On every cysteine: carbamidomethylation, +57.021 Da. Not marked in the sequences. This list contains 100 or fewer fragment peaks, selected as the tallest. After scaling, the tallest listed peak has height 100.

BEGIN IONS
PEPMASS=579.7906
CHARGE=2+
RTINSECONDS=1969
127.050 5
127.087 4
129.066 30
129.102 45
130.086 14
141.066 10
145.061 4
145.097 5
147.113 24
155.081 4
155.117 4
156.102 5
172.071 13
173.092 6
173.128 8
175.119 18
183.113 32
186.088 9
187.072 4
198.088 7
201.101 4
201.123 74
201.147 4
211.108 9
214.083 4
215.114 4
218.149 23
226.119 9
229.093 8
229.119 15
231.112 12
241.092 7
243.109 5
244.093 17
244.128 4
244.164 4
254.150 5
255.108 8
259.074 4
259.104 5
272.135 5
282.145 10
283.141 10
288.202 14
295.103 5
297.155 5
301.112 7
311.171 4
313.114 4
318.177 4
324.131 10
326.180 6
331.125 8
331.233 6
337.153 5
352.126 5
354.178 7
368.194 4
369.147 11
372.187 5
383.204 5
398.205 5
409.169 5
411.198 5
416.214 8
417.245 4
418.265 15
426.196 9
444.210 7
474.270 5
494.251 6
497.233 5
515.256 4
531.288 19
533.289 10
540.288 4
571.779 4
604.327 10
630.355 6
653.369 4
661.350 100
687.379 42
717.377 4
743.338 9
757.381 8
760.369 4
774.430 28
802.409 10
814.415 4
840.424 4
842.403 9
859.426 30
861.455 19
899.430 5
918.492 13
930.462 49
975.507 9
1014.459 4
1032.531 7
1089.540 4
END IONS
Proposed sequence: EVAGDGVNEIR (99%)
Mass error: -0.9 ppm
Source protein: Glutamate synthase, 4Fe-4S protein, small subunit (gltD, Q1LI92)
Order taken from the database: E1-V2
Ion assignments: 175.119 is y1 | 201.123 is a2 | 211.108 is b2-H2O | 229.119 is b2 | 244.093 is internal AGD | 282.145 is b3-H2O | 288.202 is y2 | 301.112 is internal AGDG | 417.245 is y3 | 531.288 is y4 | 630.355 is y5 | 687.379 is y6 | 802.409 is y7 | 842.403 is y8-NH3 | 859.426 is y8 | 930.462 is y9

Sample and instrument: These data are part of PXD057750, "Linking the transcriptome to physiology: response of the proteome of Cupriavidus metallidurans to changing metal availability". The sample was obtained from Cupriavidus metallidurans CH34. Sample conditions: medium: Tris-buffered mineral salt medium with sodium gluconate. Cleaved with trypsin. Instrument: Orbitrap Exploris 480; fragmentation: HCD.